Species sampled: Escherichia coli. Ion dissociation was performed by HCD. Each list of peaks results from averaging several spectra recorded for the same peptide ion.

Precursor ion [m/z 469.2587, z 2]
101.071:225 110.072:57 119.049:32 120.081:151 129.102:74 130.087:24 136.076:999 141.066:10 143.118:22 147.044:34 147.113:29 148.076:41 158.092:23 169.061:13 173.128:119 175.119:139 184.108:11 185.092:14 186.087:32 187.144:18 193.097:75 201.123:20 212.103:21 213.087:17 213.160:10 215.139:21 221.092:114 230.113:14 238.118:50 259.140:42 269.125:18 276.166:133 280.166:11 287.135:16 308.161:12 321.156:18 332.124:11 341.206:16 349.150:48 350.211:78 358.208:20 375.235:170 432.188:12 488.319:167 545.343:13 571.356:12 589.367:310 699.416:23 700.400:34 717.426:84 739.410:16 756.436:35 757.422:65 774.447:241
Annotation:
101.071	imm. Q
136.076	imm. Y
158.092	y1-NH3
173.128	internal VT-CO
175.119	y1
186.087	internal GQ
187.144	internal TL-CO
193.097	a2
201.123	internal VT
212.103	internal QT-H2O
213.160	internal LV
215.139	internal TL
221.092	b2
230.113	internal QT
259.140	y2-NH3
269.125	internal GQT-H2O
276.166	y2
287.135	internal GQT
321.156	a3
332.124	b3-NH3
349.150	b3
350.211	y6-H2O++
358.208	y3-NH3
375.235	y3
432.188	b4-H2O
488.319	y4
571.356	y5-H2O
589.367	y5
699.416	y6-H2O
700.400	y6-NH3
717.426	y6
756.436	y7-H2O
757.422	y7-NH3
774.447	y7
Putative peptide: YGQTLVTR
Match confidence: 99%
Alternatives: none in contention
Mods: none; Monoisotopic mass: 936.5029 Da; Intensity explained: 84%; Bond coverage: 7 of 7